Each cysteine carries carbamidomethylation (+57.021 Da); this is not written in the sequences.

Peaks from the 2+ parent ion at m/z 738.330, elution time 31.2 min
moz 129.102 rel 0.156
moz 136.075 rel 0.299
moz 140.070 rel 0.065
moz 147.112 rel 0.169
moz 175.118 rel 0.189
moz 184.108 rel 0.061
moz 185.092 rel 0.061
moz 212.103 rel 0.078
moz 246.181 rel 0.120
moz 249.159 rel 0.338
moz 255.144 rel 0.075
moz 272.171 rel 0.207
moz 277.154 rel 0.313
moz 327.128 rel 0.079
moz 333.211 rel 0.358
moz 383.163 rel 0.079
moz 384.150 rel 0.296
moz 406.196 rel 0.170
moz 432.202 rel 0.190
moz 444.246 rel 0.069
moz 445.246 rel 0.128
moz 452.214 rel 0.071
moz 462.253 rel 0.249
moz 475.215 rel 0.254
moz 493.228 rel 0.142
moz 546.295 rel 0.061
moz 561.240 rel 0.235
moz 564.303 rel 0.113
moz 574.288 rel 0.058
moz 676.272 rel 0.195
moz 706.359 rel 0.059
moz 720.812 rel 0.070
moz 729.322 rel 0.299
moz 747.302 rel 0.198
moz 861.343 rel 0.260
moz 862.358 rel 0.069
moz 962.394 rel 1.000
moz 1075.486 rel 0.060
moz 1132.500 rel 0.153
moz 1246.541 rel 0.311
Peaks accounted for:
m/z 962.394: y8
m/z 1246.541: y11
m/z 729.322: parent-H2O^2
m/z 384.150: b4-NH3
m/z 861.343: y7
m/z 561.240: y4
m/z 272.171: y2
m/z 747.302: y6
m/z 676.272: y5
m/z 432.202: y3
m/z 175.118: y1
m/z 1132.500: y10
m/z 327.128: b3-NH3
m/z 383.163: b4-H2O
m/z 212.103: b2-H2O
m/z 255.144: y2-NH3
m/z 1075.486: y9
Proposed sequence: QTNGITNADECPR
Assignment confidence: 0.99
Modifications: only the fixed ones | Formula: C57H94N20O24S | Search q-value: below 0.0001 | Neutral mass: 1474.645 Da

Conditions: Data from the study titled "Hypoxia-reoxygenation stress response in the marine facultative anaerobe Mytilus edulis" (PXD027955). The biological material was derived from Mytilus edulis. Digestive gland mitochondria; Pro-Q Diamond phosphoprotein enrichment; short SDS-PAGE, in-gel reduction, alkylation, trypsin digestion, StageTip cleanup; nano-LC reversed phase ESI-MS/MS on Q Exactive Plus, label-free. Experimental condition: material: digestive gland mitochondria; extract: phosphoprotein enrichment; treatment: hypoxia-reoxygenation (10 min anoxia, 15 min reoxygenation). Digested with trypsin.